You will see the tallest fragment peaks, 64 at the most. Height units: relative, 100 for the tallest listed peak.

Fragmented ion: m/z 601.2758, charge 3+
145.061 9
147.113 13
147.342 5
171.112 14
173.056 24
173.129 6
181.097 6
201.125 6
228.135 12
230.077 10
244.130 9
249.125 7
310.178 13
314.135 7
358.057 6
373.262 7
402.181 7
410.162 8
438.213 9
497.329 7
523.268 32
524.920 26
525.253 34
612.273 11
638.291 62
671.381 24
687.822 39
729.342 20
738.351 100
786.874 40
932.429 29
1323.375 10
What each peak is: 147.113 (y1); 310.178 (y2); 738.351 (y6); 438.213 (y7++); 932.429 (y8); 523.268 (y9++); 638.291 (y11++); 687.822 (y12++); 786.874 (y14++); 524.920 (y14+++); 173.056 (b2); 230.077 (b3); 729.342 (y13-H2O++); 410.162 (b5-H2O); 145.061 (a2); 171.112 (internal-LG); 173.129 (internal-TV-CO); 201.125 (internal-TV); 525.253 (y14+++ iso1)
Interpretation: DGGPTVDDLGHHAGYYK
How sure: confident
Next best: none in contention
Modifications: none
Molecular formula: C79H112N22O27
Calculated monoisotopic mass: 1800.8067 Da
Backbone bonds with an ion: 10 of 16
Specificity: one end was not made by the enzyme
Order not shown by the fragments: D1-G2, P4-T5, H12-Y15

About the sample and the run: Taxon: Arabidopsis thaliana. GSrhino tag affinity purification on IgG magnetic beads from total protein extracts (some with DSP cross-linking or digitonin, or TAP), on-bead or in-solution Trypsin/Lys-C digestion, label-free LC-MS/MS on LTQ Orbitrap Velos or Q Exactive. The proteins underwent trypsin digestion.